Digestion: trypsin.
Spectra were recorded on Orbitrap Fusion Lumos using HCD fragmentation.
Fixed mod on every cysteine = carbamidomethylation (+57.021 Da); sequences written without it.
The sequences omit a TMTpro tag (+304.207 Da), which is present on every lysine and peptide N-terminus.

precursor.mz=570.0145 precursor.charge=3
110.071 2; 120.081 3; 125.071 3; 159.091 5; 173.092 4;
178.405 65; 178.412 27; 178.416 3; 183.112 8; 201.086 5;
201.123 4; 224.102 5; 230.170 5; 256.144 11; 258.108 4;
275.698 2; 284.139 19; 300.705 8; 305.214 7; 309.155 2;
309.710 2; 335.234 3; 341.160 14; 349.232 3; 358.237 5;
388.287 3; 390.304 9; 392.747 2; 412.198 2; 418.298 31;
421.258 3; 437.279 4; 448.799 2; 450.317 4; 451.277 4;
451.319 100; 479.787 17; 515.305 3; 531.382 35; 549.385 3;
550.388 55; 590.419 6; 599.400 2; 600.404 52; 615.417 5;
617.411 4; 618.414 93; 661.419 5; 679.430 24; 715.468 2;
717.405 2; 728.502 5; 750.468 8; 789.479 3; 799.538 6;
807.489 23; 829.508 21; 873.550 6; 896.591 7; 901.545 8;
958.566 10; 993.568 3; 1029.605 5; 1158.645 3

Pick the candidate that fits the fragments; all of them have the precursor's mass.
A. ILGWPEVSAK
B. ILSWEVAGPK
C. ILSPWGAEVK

Candidate C.

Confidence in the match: 99%
Marked peaks: y1+ = 451.32, b3+ = 618.41, y2+ = 550.39, b3-H2O+ = 600.40, b2+ = 531.38, b1+ = 418.30, y3+ = 679.43, y5+ = 807.49, internal PW = 284.14, internal PWG = 341.16, internal PW-CO = 256.14, b6+ = 958.57, a1+ = 390.30, b5+ = 901.55, y4+ = 750.47, internal LS-H2O = 183.11, intact tag = 305.21, a5+ = 873.55, a3+ = 590.42, y3-H2O+ = 661.42, b7+ = 1029.61, imm(W) = 159.09, internal AE = 201.09, internal LS = 201.12, internal GAE = 258.11, internal AE-CO = 173.09, b8+ = 1158.65, y6+ = 993.57, y5-H2O+ = 789.48, internal PWGA = 412.20, y2++ = 275.70, b4+ = 715.47